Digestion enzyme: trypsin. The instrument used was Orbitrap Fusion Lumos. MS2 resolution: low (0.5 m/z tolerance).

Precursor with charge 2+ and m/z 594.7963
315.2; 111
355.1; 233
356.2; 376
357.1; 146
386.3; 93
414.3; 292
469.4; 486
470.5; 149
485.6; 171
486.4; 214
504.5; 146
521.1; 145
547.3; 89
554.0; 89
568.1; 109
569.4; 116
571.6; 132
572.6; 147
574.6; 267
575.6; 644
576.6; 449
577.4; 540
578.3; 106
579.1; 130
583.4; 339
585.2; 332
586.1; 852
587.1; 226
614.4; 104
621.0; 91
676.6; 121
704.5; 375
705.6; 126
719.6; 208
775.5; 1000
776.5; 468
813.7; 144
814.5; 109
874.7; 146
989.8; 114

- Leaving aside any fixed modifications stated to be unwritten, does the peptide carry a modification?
  None to report.

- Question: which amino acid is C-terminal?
  Arginine [R].

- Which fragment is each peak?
  315.2: b4
386.3: a5
414.3: b5
485.6: b6
486.4: y4-H2O or y9-H2O++
504.5: y4
575.6: y5
586.1: p-H2O++
614.4: b7
704.5: y6
705.6: y6 isotope
775.5: y7
776.5: y7 isotope
874.7: y8
989.8: y9

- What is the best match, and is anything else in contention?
  AGADVAEAEISR
Conf.: 99%

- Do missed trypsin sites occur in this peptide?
  It has none.

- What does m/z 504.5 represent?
  Identity of m/z 504.5: y4 - the last 4 residues (EISR), charge 1+.